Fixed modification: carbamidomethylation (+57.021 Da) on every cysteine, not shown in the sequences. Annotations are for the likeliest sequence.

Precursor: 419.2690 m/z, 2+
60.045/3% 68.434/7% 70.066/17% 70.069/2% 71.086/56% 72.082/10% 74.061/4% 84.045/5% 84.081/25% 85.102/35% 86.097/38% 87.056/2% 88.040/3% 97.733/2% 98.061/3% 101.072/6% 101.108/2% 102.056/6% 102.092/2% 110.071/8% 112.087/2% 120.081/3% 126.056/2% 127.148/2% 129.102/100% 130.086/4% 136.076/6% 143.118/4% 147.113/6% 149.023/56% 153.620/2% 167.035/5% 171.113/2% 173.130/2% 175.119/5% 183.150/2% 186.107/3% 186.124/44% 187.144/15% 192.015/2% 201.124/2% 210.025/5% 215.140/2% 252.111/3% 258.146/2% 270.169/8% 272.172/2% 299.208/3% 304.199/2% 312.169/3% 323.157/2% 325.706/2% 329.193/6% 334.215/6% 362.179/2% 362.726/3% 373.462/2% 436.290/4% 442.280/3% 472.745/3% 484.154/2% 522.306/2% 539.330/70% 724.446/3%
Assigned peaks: 175.12 (y1), 272.17 (y2), 329.19 (y3), 442.28 (y4), 539.33 (y5), 270.17 (y5(2+)), 334.22 (y6(2+)), 724.45 (y7), 362.73 (y7(2+)), 171.11 (b2), 299.21 (b3), 312.17 (y3-NH3), 522.31 (y5-NH3), 325.71 (y6-NH3(2+)), 143.12 (a2), 70.07 (imm. P), 84.08 (imm. K-NH3), 86.10 (imm. L/I), 101.11 (imm. K), 112.09 (imm. R-NH3)
Top hit: LGKPIGPR
Probability correct: 99%
Other possibilities: none close
Theoretical neutral mass: 836.5232 Da
Precursor error: +0.3 ppm
Bond coverage: 7 of 7
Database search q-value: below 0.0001
Stretches of unproven order: none

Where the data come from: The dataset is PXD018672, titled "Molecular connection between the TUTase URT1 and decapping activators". Source organism: Arabidopsis thaliana. Peptides were generated by digestion with trypsin.